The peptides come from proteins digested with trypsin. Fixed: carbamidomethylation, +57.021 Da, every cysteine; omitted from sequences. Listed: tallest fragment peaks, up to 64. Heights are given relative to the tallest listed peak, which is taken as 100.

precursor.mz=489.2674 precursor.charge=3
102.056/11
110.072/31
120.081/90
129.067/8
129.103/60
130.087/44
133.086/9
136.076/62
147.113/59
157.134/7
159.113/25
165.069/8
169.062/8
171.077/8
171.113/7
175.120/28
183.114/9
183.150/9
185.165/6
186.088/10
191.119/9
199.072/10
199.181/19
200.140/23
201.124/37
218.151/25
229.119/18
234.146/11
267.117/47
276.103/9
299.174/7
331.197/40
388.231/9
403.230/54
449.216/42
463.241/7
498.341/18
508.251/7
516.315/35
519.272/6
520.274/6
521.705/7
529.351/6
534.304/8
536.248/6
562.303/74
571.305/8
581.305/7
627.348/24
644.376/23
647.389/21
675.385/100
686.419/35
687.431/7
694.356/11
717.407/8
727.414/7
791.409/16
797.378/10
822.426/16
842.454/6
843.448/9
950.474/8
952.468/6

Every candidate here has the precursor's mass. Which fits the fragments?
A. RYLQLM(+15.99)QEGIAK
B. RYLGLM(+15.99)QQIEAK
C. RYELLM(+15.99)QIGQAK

Answer: C
Number of matched b and y ions: 2 for A, 2 for B and 11 for C.

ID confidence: 99%
Ion assignments: 147.113 [y1+], 218.151 [y2+], 403.230 [y4+], 516.315 [y5+], 644.376 [y6+], 791.409 [y7+], 449.216 [b3+], 562.303 [b4+], 675.385 [b5+], 822.426 [b6+], 950.474 [b7+], 129.103 [y1-H2O+], 130.087 [y1-NH3+], 200.140 [y2-H2O+], 201.124 [y2-NH3+], 627.348 [y6-NH3+], 727.414 [y7-CH4SO+], 534.304 [a4+], 647.389 [a5+], 171.113 [int(IG)], 186.088 [int(GQ)], 276.103 [int(M(+15.99)Q)], 299.174 [int(QIG)], 102.056 [immonium E], 136.076 [immonium Y]